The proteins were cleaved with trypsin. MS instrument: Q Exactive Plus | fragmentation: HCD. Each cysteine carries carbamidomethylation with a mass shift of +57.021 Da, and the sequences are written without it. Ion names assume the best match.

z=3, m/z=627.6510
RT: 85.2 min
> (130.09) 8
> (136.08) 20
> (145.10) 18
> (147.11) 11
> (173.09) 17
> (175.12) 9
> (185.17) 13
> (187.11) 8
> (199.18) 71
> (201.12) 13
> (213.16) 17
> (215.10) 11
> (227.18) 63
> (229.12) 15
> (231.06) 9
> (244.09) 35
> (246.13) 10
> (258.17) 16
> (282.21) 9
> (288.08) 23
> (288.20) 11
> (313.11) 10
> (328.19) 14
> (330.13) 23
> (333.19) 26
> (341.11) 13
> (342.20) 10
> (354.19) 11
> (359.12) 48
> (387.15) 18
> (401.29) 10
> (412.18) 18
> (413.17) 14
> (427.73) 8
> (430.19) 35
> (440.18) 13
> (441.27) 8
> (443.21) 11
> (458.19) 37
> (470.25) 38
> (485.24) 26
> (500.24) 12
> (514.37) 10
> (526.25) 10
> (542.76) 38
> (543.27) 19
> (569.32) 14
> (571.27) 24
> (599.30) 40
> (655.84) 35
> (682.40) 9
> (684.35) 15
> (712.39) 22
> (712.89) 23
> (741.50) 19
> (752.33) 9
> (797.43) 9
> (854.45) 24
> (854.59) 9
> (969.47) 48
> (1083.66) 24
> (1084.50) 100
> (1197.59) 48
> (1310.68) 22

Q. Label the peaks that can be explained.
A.
b11: 1084.50
int(IL-CO): 199.18
int(IL): 227.18
y8: 969.47
y10: 1197.59
b4: 359.12
y10²⁺: 599.30
y3: 470.25
y9²⁺: 542.76
b5: 458.19
y11²⁺: 655.84
a5: 430.19
b3: 244.09
y8²⁺: 485.24
y2: 333.19
y7: 854.45
b6: 571.27
int(DDV): 330.13
int(GDD): 288.08
y12²⁺ M+1: 712.89
y12²⁺: 712.39
y11: 1310.68
int(GDDV): 387.15
int(VI): 213.16
b7: 684.35
int(LD): 229.12
y4: 569.32
int(DVI): 328.19
b5-H2O: 440.18
int(VI-CO): 185.17
b4-H2O: 341.11
int(LD-CO): 201.12
y1: 147.11
int(DV): 215.10
int(DDVI): 443.21
int(LLD): 342.20
y5: 682.40
int(DD): 231.06
b8: 797.43
y7²⁺: 427.73
int(DVIL): 441.27
int(DV-CO): 187.11
y1-NH3: 130.09

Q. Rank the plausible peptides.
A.
1. AGDDVILLDN(deam)GDLVHWK | secure

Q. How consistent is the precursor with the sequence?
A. Computed m/z 627.6511, giving -0.2 ppm error.

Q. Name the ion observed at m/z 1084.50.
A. m/z 1084.50, ion b11, the first 11 residues (AGDDVILLDNG), charge 1+.

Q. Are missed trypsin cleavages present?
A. No.